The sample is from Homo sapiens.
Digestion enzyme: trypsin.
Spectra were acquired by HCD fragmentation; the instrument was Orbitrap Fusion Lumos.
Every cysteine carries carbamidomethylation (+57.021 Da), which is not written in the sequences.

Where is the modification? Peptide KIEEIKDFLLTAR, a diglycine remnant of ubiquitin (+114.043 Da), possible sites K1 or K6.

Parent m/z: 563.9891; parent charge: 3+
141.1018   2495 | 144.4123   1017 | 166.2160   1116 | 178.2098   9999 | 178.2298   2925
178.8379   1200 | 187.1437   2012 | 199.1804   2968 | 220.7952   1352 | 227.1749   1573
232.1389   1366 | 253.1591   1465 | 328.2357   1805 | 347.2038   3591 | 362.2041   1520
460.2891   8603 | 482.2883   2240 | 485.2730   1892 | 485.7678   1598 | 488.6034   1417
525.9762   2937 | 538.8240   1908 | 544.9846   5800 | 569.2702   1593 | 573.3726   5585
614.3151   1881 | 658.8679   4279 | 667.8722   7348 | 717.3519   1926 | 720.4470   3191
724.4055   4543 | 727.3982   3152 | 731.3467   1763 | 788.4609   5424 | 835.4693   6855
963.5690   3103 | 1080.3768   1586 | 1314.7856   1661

Modification site K1, peptide K[GG]IEEIKDFLLTAR. Supporting ion data: y11(2+) at 667.8722, y12(2+) at 724.4055 and b5 at 727.3982. Fit: K1, not K6.

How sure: 99%
Assignments:
y3 +TAR 347.2038
y4 +L 460.2891
y5 +L 573.3726
y6 +F 720.4470
y7 +D 835.4693
y8 +K 963.5690
y8(2+) 482.2883
y9(2+) +I 538.8240
y11(2+) +EE 667.8722
y12(2+) +I 724.4055
b3 +K[GG]IE 485.2730
b4 +E 614.3151
b5 +I 727.3982
b7(2+) +KD 485.7678
y11-18(2+) 658.8679
a2 328.2357
int. LL-28 199.1804
int. LL 227.1749